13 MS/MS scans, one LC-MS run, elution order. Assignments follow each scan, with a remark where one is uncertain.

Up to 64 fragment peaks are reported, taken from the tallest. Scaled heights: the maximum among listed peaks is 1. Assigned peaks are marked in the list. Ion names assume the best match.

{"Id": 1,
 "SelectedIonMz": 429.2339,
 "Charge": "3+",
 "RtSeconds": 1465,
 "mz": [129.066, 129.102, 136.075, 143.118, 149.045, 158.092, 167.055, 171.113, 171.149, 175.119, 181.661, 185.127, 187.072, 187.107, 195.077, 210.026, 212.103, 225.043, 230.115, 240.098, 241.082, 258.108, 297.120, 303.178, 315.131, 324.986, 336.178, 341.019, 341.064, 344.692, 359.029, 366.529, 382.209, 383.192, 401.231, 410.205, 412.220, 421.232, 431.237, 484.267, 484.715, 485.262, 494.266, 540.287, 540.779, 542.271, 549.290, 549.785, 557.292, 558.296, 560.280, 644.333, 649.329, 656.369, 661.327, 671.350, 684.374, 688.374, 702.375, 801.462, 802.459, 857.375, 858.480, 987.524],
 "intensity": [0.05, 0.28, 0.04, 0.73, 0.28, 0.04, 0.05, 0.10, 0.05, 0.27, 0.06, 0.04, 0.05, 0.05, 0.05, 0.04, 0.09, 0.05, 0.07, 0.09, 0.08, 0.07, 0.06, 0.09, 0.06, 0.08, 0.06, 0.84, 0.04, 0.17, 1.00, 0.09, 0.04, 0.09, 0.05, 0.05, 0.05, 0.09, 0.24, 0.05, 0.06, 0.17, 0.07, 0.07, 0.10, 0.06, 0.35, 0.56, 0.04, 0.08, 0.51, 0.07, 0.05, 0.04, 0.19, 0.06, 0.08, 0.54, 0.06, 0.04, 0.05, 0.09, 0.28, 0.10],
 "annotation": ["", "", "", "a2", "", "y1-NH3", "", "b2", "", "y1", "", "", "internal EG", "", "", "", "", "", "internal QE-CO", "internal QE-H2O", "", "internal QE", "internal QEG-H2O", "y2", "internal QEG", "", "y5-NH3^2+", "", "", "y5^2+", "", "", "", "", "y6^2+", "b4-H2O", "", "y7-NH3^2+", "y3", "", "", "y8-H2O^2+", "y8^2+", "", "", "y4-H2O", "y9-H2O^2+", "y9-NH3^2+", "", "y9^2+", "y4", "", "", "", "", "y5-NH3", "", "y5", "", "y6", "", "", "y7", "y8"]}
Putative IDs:
#1 AVQEGIKEQQR (near certain, 99%)

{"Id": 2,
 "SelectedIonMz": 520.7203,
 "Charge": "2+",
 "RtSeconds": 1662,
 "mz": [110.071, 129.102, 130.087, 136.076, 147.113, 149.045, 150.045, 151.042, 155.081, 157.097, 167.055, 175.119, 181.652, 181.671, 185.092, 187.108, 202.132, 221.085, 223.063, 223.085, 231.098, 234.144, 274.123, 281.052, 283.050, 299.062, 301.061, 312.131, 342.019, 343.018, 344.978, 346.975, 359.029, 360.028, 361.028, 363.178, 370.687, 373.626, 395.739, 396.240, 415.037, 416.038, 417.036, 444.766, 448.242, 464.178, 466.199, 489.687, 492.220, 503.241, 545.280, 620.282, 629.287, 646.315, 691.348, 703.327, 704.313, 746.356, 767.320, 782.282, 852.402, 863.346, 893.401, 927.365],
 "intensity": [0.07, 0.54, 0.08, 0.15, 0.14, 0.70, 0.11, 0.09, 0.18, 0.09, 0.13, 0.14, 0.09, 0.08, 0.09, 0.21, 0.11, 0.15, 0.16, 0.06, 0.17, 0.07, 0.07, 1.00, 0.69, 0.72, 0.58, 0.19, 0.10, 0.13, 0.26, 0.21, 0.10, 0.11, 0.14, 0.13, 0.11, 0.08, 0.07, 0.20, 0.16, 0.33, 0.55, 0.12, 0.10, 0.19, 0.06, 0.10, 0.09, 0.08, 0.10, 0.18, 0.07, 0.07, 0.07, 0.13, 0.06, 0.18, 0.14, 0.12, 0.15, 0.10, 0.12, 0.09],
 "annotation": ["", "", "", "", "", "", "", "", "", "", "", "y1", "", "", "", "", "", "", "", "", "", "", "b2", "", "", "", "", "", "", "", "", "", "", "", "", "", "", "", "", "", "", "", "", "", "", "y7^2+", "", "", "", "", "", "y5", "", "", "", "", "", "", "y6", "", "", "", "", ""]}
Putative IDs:
#1 IC(cam)M(ox)GC(cam)EVR (very likely, 90%)

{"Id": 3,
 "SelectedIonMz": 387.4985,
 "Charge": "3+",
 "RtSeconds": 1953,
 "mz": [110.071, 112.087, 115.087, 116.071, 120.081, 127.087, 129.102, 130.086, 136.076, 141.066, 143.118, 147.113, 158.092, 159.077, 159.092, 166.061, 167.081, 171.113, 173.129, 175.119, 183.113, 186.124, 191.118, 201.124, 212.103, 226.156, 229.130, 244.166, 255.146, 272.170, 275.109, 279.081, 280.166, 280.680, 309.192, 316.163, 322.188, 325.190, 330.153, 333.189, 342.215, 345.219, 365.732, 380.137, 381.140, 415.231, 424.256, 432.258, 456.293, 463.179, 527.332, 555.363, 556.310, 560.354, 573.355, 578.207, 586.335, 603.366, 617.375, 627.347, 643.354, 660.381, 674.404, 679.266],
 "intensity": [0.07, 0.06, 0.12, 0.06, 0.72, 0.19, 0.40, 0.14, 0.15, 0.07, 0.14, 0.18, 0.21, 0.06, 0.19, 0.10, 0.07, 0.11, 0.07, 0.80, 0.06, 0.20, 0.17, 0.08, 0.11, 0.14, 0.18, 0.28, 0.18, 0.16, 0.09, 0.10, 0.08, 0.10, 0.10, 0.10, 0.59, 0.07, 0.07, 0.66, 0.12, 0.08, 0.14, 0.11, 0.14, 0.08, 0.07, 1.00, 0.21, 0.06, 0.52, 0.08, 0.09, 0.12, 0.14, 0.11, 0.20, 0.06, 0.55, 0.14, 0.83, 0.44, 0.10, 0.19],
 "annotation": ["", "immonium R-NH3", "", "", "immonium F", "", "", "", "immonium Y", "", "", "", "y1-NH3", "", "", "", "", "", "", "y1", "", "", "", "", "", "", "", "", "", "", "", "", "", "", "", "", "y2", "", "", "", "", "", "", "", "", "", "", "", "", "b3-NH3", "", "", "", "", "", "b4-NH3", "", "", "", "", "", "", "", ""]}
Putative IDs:
#1 C(cam)YRDEDFR (very likely, 90%)

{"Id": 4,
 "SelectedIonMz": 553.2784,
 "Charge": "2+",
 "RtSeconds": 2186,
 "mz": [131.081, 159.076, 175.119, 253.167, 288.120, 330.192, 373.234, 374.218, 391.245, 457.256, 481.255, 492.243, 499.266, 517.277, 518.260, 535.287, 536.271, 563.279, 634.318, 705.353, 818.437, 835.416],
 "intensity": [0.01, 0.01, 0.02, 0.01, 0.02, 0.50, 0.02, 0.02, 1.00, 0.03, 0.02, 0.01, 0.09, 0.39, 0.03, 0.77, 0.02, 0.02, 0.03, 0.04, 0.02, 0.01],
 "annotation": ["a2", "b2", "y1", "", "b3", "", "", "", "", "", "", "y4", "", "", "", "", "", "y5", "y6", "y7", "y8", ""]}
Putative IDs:
#1 SAELAAATTDR (very likely, 90%)

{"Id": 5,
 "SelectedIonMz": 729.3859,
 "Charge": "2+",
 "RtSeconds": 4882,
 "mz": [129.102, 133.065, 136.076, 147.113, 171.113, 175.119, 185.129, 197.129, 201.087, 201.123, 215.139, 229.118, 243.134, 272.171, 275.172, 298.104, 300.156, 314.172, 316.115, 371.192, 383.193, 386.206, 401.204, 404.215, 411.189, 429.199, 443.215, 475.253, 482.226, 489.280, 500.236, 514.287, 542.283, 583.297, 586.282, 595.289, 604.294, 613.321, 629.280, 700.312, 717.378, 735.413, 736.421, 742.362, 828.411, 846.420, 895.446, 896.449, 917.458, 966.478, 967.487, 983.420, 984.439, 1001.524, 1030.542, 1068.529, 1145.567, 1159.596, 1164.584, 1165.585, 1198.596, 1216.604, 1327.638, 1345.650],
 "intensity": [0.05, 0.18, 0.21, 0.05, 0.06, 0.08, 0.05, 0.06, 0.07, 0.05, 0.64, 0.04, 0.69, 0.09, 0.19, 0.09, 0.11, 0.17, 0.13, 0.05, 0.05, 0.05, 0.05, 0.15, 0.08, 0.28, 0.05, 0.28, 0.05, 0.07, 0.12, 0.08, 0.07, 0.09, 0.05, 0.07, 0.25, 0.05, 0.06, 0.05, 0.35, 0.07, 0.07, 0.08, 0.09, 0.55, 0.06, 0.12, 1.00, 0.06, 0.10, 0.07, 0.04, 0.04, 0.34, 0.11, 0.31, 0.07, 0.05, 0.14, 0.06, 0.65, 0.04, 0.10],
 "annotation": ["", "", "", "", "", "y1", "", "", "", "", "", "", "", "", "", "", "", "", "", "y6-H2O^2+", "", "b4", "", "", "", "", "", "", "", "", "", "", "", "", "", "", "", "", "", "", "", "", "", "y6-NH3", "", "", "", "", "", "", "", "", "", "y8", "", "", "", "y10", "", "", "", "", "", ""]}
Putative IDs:
#1 QAVSALEDQLEVR (likely, 65%)
Likely interfering peptide: LEADLAELEAEGAK/2 at m/z 729.87, with y1 147.113, b2 243.134, y3 275.172, b3 314.172, y4 404.215, b4 429.199, y5 475.253, b5 542.283, y6 604.294, b6 613.321, y7 717.378, y8 846.420, y9 917.458, y10 1030.542, y11 1145.567, y12 1216.604, y13 1345.650

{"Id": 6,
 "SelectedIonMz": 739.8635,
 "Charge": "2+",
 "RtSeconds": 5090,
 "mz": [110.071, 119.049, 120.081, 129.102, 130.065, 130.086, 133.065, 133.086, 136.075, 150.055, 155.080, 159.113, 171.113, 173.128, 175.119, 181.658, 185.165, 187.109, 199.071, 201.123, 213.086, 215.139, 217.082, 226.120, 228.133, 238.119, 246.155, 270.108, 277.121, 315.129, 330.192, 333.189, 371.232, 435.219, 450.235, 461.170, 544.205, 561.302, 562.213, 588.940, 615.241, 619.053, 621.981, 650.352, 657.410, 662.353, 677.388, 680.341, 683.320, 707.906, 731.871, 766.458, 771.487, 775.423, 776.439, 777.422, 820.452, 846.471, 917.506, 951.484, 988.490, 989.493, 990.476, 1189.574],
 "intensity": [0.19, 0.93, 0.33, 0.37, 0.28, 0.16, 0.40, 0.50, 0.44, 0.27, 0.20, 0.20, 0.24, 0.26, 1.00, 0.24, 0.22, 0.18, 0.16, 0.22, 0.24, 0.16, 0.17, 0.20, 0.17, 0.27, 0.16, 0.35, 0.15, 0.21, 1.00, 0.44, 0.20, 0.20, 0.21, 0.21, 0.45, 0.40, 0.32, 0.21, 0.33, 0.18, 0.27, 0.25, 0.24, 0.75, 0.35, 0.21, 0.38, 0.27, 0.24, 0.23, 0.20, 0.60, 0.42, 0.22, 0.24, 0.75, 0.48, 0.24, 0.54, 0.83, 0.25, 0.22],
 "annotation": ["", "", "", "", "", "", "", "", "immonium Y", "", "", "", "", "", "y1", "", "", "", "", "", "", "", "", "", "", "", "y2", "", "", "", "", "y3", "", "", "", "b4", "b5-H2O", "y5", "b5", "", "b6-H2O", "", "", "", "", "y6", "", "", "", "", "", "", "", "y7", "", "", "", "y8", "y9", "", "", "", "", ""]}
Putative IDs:
#1 (pyro)-QYADTAALTLDSAR (near certain, 99%)

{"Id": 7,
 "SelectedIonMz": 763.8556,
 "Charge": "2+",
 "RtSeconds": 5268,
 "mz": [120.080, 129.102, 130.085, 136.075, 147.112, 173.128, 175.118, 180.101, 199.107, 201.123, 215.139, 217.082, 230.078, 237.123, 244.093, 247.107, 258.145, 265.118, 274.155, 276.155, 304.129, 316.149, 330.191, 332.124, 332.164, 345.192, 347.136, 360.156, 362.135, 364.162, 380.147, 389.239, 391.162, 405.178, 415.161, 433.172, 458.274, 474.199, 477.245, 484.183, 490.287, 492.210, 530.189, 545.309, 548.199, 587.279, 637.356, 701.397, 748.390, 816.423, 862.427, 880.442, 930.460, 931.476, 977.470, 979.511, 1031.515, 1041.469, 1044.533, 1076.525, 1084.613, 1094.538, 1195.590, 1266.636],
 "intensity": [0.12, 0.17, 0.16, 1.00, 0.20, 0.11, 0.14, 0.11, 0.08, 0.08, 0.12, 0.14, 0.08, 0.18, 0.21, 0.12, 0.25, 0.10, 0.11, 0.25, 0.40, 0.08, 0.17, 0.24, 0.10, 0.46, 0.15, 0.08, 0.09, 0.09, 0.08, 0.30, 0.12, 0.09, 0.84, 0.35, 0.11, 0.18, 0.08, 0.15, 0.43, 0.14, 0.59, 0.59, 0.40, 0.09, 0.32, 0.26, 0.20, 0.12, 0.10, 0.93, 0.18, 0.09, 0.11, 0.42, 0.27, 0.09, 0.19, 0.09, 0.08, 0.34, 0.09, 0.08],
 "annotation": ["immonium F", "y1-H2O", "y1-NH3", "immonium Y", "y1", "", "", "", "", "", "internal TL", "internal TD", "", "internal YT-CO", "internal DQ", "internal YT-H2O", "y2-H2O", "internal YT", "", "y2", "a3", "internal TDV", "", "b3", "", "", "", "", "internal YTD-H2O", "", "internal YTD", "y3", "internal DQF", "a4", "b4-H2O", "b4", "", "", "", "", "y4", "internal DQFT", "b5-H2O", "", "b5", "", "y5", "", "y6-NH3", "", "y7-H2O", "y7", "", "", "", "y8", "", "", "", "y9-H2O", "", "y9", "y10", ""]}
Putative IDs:
#1 (pyro)-QGYTDVDQFTLEK (near certain, 99%)

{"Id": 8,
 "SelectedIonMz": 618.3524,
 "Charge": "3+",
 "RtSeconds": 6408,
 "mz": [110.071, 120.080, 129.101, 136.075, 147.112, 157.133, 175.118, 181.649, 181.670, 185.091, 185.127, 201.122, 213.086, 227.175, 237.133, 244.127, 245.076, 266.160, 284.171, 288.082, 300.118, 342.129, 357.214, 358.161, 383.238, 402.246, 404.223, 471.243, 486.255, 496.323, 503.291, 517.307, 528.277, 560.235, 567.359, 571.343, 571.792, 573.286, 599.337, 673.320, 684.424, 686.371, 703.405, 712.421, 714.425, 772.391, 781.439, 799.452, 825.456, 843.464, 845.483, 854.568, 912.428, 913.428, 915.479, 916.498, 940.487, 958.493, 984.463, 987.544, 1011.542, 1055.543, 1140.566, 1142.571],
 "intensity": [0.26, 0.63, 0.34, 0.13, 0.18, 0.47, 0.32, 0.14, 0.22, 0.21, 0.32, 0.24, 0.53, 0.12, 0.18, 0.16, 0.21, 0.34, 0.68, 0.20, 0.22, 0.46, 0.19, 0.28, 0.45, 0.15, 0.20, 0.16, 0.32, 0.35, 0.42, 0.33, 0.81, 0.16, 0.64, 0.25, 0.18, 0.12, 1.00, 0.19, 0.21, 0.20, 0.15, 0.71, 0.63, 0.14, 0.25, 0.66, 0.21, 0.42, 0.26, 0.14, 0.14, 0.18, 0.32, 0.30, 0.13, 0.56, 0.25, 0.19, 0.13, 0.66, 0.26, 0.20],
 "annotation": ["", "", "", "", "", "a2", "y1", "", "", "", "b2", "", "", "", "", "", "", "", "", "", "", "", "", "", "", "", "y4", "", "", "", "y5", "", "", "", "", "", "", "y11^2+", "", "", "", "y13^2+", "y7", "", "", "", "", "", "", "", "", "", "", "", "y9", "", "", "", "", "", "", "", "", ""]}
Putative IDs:
#1 ALLSPLLTEPDTVVSAAR (very likely, 90%)

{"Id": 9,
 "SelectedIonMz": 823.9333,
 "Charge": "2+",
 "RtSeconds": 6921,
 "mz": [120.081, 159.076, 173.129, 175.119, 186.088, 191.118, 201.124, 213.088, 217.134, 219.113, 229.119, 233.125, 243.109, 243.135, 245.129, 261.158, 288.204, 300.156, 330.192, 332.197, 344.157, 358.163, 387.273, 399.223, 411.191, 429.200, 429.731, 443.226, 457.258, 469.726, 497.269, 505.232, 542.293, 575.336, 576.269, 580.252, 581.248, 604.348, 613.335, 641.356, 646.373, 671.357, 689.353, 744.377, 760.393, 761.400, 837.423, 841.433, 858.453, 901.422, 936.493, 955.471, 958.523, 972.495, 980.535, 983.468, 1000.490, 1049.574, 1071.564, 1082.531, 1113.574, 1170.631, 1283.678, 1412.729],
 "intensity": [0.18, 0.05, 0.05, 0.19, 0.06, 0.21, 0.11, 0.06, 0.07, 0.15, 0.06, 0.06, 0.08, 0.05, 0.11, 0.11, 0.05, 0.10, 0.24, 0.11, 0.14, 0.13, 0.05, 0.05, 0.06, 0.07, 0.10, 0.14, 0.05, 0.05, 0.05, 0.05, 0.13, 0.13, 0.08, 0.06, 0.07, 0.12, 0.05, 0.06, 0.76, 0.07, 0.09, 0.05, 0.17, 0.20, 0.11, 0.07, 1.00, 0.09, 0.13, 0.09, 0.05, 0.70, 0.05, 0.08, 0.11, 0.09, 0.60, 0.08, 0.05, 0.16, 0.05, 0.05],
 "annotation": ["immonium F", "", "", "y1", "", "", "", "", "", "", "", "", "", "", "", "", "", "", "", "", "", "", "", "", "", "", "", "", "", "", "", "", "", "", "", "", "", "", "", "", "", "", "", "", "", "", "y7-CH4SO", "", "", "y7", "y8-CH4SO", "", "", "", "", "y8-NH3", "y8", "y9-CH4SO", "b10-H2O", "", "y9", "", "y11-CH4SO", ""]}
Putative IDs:
#1 VSLSFLVDDLVM(ox)HR (very likely, 90%)
Likely interfering peptide: AFLEDLAVVTGGQVVNPDAGMVLR/3 at m/z 824.44, with b2 219.113, y2 288.204, b3 332.197, y3 387.273, y5 575.336, b5 576.269, y6 646.373, b6 689.353, b7 760.393, y7 761.400, y8 858.453, b9 958.523, y9 972.495, y11 1170.631, y14 1412.729

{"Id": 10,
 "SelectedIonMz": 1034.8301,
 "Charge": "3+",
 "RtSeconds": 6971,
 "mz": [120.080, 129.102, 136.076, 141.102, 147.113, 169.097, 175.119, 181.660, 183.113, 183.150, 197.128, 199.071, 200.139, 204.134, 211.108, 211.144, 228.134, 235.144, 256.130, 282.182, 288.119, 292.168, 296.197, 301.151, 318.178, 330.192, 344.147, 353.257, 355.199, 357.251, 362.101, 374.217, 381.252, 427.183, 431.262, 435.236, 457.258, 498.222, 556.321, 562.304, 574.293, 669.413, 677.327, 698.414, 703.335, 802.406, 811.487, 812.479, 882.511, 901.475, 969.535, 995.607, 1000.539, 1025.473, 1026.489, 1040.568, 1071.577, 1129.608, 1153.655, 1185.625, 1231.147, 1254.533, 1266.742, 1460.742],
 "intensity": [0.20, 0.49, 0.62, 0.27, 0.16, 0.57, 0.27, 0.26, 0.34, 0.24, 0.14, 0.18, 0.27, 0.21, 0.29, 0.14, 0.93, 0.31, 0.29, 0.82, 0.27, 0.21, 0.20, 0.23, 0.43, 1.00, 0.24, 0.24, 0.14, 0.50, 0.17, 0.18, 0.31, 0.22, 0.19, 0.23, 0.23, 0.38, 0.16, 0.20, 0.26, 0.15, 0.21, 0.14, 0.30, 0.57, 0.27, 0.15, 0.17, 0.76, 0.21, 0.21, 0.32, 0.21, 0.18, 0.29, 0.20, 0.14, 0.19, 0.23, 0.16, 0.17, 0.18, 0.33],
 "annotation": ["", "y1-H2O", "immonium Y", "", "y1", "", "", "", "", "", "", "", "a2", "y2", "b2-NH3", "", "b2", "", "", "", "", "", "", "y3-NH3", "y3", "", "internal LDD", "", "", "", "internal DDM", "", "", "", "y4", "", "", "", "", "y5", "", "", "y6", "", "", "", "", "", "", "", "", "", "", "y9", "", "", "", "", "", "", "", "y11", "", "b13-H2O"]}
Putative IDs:
#1 LNLDDMVTTAYKLEQINDGYQDMLNGK (very likely, 90%)

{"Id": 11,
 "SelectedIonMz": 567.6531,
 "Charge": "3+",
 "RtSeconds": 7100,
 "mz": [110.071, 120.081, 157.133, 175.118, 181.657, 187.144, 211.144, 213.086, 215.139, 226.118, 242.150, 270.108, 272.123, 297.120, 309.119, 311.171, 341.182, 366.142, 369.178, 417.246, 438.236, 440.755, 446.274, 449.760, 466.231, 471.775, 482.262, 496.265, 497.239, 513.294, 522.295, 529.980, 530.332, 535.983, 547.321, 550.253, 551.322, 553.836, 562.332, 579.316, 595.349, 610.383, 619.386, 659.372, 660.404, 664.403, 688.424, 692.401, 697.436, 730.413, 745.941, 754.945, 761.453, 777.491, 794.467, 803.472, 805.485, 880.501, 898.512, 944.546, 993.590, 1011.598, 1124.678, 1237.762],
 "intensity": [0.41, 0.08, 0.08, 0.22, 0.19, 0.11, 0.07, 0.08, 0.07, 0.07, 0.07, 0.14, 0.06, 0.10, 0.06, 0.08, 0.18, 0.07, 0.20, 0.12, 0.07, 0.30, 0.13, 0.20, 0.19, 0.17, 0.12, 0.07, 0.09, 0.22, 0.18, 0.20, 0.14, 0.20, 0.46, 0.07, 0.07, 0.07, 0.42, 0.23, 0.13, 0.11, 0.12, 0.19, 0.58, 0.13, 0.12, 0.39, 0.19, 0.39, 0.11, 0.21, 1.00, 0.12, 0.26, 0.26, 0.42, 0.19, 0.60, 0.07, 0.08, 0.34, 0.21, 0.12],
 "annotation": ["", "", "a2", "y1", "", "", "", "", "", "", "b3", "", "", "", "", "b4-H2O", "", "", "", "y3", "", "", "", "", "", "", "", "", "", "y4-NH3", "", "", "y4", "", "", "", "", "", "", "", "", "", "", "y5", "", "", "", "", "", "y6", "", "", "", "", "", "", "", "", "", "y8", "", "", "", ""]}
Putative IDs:
#1 LAGSVTIDTLAELIER (very likely, 90%)

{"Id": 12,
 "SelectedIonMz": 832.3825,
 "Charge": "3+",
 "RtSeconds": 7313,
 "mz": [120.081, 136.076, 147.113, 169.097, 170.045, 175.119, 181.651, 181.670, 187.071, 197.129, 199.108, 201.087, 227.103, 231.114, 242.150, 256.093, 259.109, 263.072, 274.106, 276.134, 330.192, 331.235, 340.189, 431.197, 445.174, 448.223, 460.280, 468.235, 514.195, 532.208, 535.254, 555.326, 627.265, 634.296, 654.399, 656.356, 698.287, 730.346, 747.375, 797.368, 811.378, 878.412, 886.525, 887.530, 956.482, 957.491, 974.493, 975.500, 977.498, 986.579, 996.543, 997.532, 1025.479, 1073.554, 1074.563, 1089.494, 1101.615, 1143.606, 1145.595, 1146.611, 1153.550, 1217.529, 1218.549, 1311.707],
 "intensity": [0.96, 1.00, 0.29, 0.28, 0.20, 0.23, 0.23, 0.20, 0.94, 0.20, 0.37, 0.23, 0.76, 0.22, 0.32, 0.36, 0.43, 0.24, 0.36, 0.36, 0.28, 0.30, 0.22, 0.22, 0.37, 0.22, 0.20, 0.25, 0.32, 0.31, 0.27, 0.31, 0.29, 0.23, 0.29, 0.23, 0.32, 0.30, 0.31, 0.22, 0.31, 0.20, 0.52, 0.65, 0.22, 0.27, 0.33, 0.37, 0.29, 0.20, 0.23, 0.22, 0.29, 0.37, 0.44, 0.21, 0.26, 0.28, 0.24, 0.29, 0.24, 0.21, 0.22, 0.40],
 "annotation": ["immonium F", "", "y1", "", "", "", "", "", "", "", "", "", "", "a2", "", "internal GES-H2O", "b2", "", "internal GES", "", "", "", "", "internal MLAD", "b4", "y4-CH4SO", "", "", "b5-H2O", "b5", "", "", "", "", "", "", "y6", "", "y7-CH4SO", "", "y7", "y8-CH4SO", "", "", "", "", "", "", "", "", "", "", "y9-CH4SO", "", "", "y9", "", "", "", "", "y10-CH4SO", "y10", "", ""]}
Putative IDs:
#1 (pyro)-QFGESISTFQAVQFMLADM(ox)AM(ox)K (very likely, 90%)

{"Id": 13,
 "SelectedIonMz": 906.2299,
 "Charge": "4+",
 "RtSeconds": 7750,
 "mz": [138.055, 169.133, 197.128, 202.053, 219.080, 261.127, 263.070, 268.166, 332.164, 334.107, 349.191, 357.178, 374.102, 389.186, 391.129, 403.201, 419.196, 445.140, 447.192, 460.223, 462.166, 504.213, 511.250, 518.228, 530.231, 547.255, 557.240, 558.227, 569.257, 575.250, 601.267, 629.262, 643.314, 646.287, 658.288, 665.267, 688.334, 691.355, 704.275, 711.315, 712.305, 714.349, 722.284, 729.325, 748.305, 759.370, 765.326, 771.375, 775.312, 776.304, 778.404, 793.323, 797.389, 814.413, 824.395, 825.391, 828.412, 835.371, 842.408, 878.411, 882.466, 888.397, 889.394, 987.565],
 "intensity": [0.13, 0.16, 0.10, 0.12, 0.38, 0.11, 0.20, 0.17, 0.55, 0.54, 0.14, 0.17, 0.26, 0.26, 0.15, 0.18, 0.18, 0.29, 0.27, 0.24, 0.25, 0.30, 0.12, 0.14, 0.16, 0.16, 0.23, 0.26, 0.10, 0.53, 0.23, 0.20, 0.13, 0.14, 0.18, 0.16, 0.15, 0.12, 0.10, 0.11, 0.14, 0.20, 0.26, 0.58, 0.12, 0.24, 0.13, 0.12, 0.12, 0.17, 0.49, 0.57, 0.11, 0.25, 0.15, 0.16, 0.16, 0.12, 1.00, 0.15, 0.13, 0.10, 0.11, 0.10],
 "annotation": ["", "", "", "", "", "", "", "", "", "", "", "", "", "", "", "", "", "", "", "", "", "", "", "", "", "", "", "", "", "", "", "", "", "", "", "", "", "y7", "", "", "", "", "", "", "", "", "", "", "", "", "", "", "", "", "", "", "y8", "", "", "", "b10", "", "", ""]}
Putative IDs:
#1 QIAEALGAAGIPVAADDVITAGVLTAEYLHGAYPGAR (toss-up, 60%)

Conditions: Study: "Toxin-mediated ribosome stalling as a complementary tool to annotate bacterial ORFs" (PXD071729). The sample analysed here came from Mycobacterium tuberculosis H37Rv. The study uses induction of the ribosome-stalling toxin VapC4 in Mycobacterium tuberculosis to find newly synthesized proteins and help annotate open reading frames. A vapC4 expression plasmid was induced (or not) with anhydrotetracycline in a parental strain and a vapBC4 deletion strain, and nascent proteins were labelled and enriched. The digestion used trypsin. Acquisition instrument: Orbitrap Eclipse.